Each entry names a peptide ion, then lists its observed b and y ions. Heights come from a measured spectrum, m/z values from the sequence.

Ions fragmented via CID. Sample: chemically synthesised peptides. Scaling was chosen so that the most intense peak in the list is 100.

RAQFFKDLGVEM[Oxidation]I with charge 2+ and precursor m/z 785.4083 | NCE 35
893.463;100 [b7]
1162.637;83 [b10]
1006.547;61 [b8]
646.343;52 [b11²⁺]
650.341;51 [b5]
719.861;47 [b12²⁺]
778.436;39 [b6]
1291.679;37 [b11]
677.354;32 [y6]
503.272;24 [b4]
1063.568;19 [b9]
920.476;13 [y8]
408.180;13 [y3]
356.204;12 [b3]
581.822;12 [b10²⁺]
279.137;11 [y2]
564.270;11 [y5]
1067.544;8 [y9]
1214.613;5 [y10]
447.235;3 [b7²⁺]
507.248;3 [y4]
792.381;2 [y7]
671.839;2 [y11²⁺]
707.358;2 [y12²⁺]
532.288;2 [b9²⁺]
1413.708;2 [y12]
228.146;1 [b2]
534.276;1 [y9²⁺]
1342.671;1 [y11]
389.722;1 [b6²⁺]
460.742;1 [y8²⁺]
1438.715;1 [b12]

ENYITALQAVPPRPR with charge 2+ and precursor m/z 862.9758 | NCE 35
622.378;100 [y5]
798.454;91 [y14²⁺]
792.484;18 [y7]
741.433;15 [y13²⁺]
1004.505;15 [b9]
920.542;15 [y8]
721.447;13 [y6]
1205.711;13 [y11]
603.359;12 [y11²⁺]
1453.780;12 [b13]
1104.664;11 [y10]
1033.626;11 [y9]
805.409;9 [b7]
1103.573;8 [b10]
407.156;8 [b3]
659.901;7 [y12²⁺]
272.172;7 [y2]
692.325;7 [b6]
552.835;5 [y10²⁺]
517.317;4 [y9²⁺]
933.468;4 [b8]
1550.833;4 [b14]
525.326;3 [y4]
520.240;3 [b4]
428.273;2 [y3]
460.775;2 [y8²⁺]
621.288;2 [b5]
1318.795;2 [y12]
727.394;1 [b13²⁺]
244.093;1 [b2]
396.746;1 [y7²⁺]
1481.859;1 [y13]
1200.626;1 [b11]

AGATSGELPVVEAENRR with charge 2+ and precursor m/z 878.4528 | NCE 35
591.833;100 [y10²⁺]
645.343;38 [y5]
535.291;30 [y9²⁺]
1069.575;30 [y9]
814.424;26 [y15²⁺]
445.204;21 [b6]
445.263;21 [y3]
728.381;18 [y13²⁺]
778.905;17 [y14²⁺]
684.865;17 [y12²⁺]
1581.787;16 [b16]
687.331;11 [b8]
1111.563;10 [b12]
574.247;8 [b7]
574.306;8 [y4]
1182.600;8 [b13]
1182.659;8 [y10]
774.385;7 [y6]
656.354;7 [y11²⁺]
982.520;6 [b11]
1311.643;6 [b14]
1311.702;6 [y11]
842.934;5 [y16²⁺]
784.384;3 [b9]
883.452;3 [b10]
972.522;2 [y8]
331.220;2 [y2]
1368.723;2 [y12]
301.151;2 [b4]
388.183;1 [b5]
791.397;1 [b16²⁺]
1455.755;1 [y13]
1425.686;1 [b15]
873.454;1 [y7]
1556.803;1 [y14]

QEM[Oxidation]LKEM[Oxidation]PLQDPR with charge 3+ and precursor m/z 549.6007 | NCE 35
272.172;100 [y2]
688.315;90 [b11²⁺]
515.257;14 [y4]
725.394;10 [y6]
388.186;7 [b6²⁺]
501.240;5 [y8²⁺]
695.347;4 [y11²⁺]
922.401;3 [b7]
621.829;3 [y10²⁺]
461.704;3 [b7²⁺]
405.144;3 [b3]
565.287;3 [y9²⁺]
566.772;2 [b9²⁺]
518.228;2 [b4]
630.802;2 [b10²⁺]
387.199;1 [y3]
628.341;1 [y5]
436.718;1 [y7²⁺]
258.108;1 [b2]
258.132;1 [y4²⁺]
646.323;1 [b5]
194.103;1 [y3²⁺]
1132.538;1 [b9]
775.365;1 [b6]
872.429;1 [y7]
314.674;1 [y5²⁺]
1019.454;1 [b8]
1001.472;1 [y8]
323.665;1 [b5²⁺]
1242.651;1 [y10]
1129.567;1 [y9]
1260.596;1 [b10]

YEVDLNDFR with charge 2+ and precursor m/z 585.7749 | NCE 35
878.437;100 [y7]
293.113;51 [b2]
779.368;47 [y6]
322.187;19 [y2]
551.257;18 [y4]
849.362;15 [b7]
392.182;13 [b3]
664.341;12 [y5]
507.209;6 [b4]
620.293;6 [b5]
437.214;5 [y3]
439.722;4 [y7²⁺]
1007.479;4 [y8]
734.336;2 [b6]
504.243;1 [y8²⁺]
996.431;1 [b8]
175.119;1 [y1]
276.132;1 [y4²⁺]

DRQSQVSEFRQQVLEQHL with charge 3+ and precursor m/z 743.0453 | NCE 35
979.988;100 [b16²⁺]
915.958;66 [b15²⁺]
649.354;18 [y10²⁺]
930.428;14 [b8]
851.437;12 [b14²⁺]
794.895;9 [b13²⁺]
269.161;5 [y2]
1048.517;4 [b17²⁺]
639.346;4 [y5]
714.353;3 [b6]
681.331;3 [b11²⁺]
978.500;3 [y16²⁺]
397.219;3 [y3]
713.875;3 [y11²⁺]
615.284;2 [b5]
870.955;2 [y14²⁺]
914.471;2 [y15²⁺]
745.361;2 [b12²⁺]
526.262;2 [y4]
806.926;1 [y13²⁺]
757.392;1 [y12²⁺]
539.252;1 [b9²⁺]
801.385;1 [b7]
575.820;1 [y9²⁺]
994.532;1 [y8]
866.473;1 [y7]
465.717;1 [b8²⁺]
400.194;1 [b3]
272.135;1 [b2]
487.226;1 [b4]
401.196;1 [b7²⁺]
1056.551;1 [y17²⁺]
1297.701;1 [y10]
320.177;1 [y5²⁺]
1077.496;1 [b9]
1233.597;1 [b10]
738.414;1 [y6]
244.117;1 [b4²⁺]
1150.633;1 [y9]
308.146;1 [b5²⁺]
1426.744;1 [y11]

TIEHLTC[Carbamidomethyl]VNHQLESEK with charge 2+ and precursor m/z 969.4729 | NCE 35
1344.621;100 [y11]
797.886;95 [y13²⁺]
896.420;62 [b15²⁺]
862.407;56 [y14²⁺]
1243.574;41 [y10]
984.474;37 [y8]
594.325;36 [b5]
1457.705;36 [y12]
870.432;29 [y7]
1575.758;28 [b13]
1333.632;24 [b11]
1068.514;24 [b9]
1446.716;23 [b12]
605.314;23 [y5]
954.471;23 [b8]
1083.543;22 [y9]
481.241;21 [b4]
1205.573;19 [b10]
695.372;17 [b6]
733.373;16 [y6]
363.187;16 [y3]
831.899;15 [b14²⁺]
723.862;13 [b12²⁺]
492.230;10 [y4]
855.403;9 [b7]
918.949;6 [y15²⁺]
622.290;5 [y10²⁺]
1594.764;4 [y13]
672.814;3 [y11²⁺]
1662.790;2 [b14]
1723.807;2 [y14]
344.182;1 [b3]
603.290;1 [b10²⁺]
542.275;1 [y9²⁺]

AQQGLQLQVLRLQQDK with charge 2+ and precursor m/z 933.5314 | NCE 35
900.526;100 [y7]
833.984;65 [y14²⁺]
787.442;61 [y6]
769.954;52 [y13²⁺]
1235.722;47 [b11]
1127.653;46 [y9]
999.595;46 [y8]
1476.865;46 [b13]
1348.806;41 [b12]
1240.737;41 [y10]
860.479;34 [b15²⁺]
1368.796;31 [y11]
631.341;27 [y5]
739.410;17 [b7]
1079.621;17 [b10]
1538.901;17 [y13]
802.965;14 [b14²⁺]
966.537;13 [b9]
738.936;13 [b13²⁺]
867.468;12 [b8]
1604.923;12 [b14]
626.326;10 [b6]
498.267;10 [b5]
1719.950;8 [b15]
500.301;8 [y8²⁺]
518.257;7 [y4]
1481.880;6 [y12]
390.198;6 [y3]
684.902;6 [y11²⁺]
618.365;4 [b11²⁺]
1666.960;4 [y14]
328.162;3 [b3]
385.183;2 [b4]
674.907;2 [b12²⁺]
741.444;1 [y12²⁺]
262.140;1 [y2]

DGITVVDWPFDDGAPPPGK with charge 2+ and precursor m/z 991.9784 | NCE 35
1097.526;100 [y11]
495.293;74 [y5]
1488.664;69 [b14]
1398.632;46 [y13]
1283.605;40 [y12]
1497.701;35 [y14]
886.430;32 [b8]
983.483;28 [b9]
853.405;14 [y9]
398.240;12 [y4]
700.351;11 [b7]
905.954;11 [y17²⁺]
585.324;10 [b6]
738.378;9 [y8]
623.351;7 [y7]
486.256;6 [b5]
1360.606;6 [b12]
1245.579;6 [b11]
798.888;5 [y15²⁺]
1836.844;5 [b18]
934.465;5 [y18²⁺]
1130.552;4 [b10]
849.412;4 [y16²⁺]
749.354;4 [y14²⁺]
1596.769;4 [y15]
1417.627;4 [b13]
1000.473;4 [y10]
566.330;4 [y6]
387.187;3 [b4]
1585.717;3 [b15]
549.267;3 [y11²⁺]
301.187;3 [y3]
642.306;2 [y12²⁺]
699.820;2 [y13²⁺]
427.206;2 [y9²⁺]
1697.817;1 [y16]
1682.770;1 [b16]
286.140;1 [b3]

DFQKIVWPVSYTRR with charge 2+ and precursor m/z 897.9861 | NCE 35
840.473;100 [y13²⁺]
878.484;12 [y7]
702.909;8 [y11²⁺]
632.340;8 [b5]
731.409;7 [b6]
766.938;4 [y12²⁺]
638.862;3 [y10²⁺]
810.930;3 [b13²⁺]
682.356;3 [b11²⁺]
682.363;3 [y5]
391.161;2 [b3]
519.256;2 [b4]
582.320;2 [y9²⁺]
781.432;1 [y6]
532.785;1 [y8²⁺]
595.331;1 [y4]
263.103;1 [b2]
557.308;1 [b9²⁺]
432.268;1 [y3]
331.220;1 [y2]
459.248;1 [b7²⁺]

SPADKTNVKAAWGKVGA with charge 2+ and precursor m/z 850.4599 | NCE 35
777.425;100 [b15²⁺]
805.936;50 [b16²⁺]
727.891;32 [b14²⁺]
759.415;25 [y8]
813.410;25 [b8]
887.510;18 [y9]
1269.659;17 [b12]
1083.579;17 [b11]
665.385;17 [y13²⁺]
722.899;15 [y14²⁺]
1201.669;15 [y12]
758.418;14 [y15²⁺]
617.341;13 [y6]
1012.542;9 [b10]
941.505;9 [b9]
431.261;9 [y5]
371.156;9 [b4]
688.378;8 [y7]
499.251;8 [b5]
1100.621;7 [y11]
1329.764;7 [y13]
600.299;6 [b6]
986.578;6 [y10]
806.944;6 [y16²⁺]
635.333;6 [b12²⁺]
714.342;6 [b7]
542.293;6 [b11²⁺]
663.844;4 [b13²⁺]
1326.680;4 [b13]
471.256;4 [b9²⁺]
601.338;3 [y12²⁺]
374.240;3 [y4]
1444.791;3 [y14]
1515.828;2 [y15]
256.129;1 [b3]
444.259;1 [y9²⁺]
1454.775;1 [b14]
380.211;1 [y8²⁺]
493.793;1 [y10²⁺]
1612.881;1 [y16]
1553.844;1 [b15]